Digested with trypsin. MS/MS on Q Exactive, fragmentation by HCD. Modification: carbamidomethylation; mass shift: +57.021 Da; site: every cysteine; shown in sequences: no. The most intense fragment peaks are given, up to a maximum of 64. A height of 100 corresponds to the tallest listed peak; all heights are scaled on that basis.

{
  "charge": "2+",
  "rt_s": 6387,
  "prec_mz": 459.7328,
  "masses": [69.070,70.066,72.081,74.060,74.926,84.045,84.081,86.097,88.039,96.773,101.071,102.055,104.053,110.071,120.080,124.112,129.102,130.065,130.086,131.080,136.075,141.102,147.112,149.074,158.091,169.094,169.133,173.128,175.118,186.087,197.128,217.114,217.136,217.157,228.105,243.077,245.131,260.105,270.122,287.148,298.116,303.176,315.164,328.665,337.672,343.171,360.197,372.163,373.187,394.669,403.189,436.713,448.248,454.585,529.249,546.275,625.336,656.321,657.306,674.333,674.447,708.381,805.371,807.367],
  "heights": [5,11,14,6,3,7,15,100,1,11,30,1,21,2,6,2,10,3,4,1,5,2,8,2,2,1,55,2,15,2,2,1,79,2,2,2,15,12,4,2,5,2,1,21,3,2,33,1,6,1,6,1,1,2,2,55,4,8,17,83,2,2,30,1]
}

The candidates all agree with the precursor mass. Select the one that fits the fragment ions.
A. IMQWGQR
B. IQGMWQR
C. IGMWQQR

Pick A, IMQWGQR. Matched b and y ion counts: 10 for A, 4 for B and 4 for C.

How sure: near certain
What each peak is: 86.10 imm(L/I) | 674.33 y5+ | 217.14 a2+ | 546.28 y4+ | 360.20 y3+ | 805.37 y6+ | 101.07 imm(Q) | 104.05 imm(M) | 657.31 y5-NH3+ | 175.12 y1+ | 245.13 b2+ | 260.11 int. MQ | 84.05 imm(Q-NH3) | 373.19 b3+ | 403.19 y6++ | 337.67 y5++ | 303.18 y2+ | 343.17 y3-NH3+ | 158.09 y1-NH3+ | 186.09 int. GQ | 529.25 y4-NH3+ | 372.16 int. QWG